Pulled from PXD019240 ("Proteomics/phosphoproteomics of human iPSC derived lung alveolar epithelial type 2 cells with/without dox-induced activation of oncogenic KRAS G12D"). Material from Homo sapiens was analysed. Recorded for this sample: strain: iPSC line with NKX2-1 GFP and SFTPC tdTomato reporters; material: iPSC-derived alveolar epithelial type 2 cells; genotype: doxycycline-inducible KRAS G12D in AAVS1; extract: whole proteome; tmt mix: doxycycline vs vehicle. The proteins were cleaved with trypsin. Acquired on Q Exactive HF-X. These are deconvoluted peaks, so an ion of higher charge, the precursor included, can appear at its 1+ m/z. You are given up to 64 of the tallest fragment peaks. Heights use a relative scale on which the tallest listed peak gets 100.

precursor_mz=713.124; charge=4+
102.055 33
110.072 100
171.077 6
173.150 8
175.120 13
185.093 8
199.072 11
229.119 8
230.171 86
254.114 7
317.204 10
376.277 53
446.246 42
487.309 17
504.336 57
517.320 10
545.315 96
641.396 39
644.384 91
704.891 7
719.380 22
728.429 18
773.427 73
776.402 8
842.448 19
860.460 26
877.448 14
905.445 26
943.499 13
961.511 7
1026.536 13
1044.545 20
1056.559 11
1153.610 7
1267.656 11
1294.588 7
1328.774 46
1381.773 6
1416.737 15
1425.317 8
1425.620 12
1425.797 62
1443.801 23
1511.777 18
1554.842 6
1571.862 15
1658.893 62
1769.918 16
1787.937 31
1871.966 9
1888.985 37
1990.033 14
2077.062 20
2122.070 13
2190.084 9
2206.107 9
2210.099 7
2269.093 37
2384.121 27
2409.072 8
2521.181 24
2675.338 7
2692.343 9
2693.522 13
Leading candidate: [+229.1629]-SEVVESTTESQDK[+229.1629]ENSHQK[+229.1629] - 99%
Modifications: a TMT 6/10/11-plex tag on the N-terminus, a TMT 6/10/11-plex tag on K13 and a TMT 6/10/11-plex tag on K19
Cleavages seen: 16 of 18
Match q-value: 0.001
Source protein: Telomere-associated protein RIF1 (RIF1, Q5UIP0)
Location: 1422-1440
Taxon: Homo sapiens
Precursor neutral mass: 2848.467 Da
Residues whose order the peaks leave open: K13-N15
Assigned peaks: y1 376.277 | y2 504.336 | y3 641.396 | y4 728.429 | y7 1328.774 | y8 1443.801 | y9 1571.862 | y10 1658.893 | y11 1787.937 | y12 1888.985 | y13 1990.033 | y14 2077.062 | y15 2206.107 | b1 317.204 | b2 446.246 | b3 545.315 | b4 644.384 | b5 773.427 | b6 860.460 | b7 961.511 | b15 2122.070 | y2-NH3 487.309 | y8-H2O 1425.797 | y9-NH3 1554.842 | y11-H2O 1769.918 | y12-NH3 1871.966 | b6-H2O 842.448 | b7-H2O 943.499 | b8-H2O 1044.545 | a3 517.320 | internal EV 229.119 | imm. E 102.055 | imm. H 110.072 | tag ion 230.171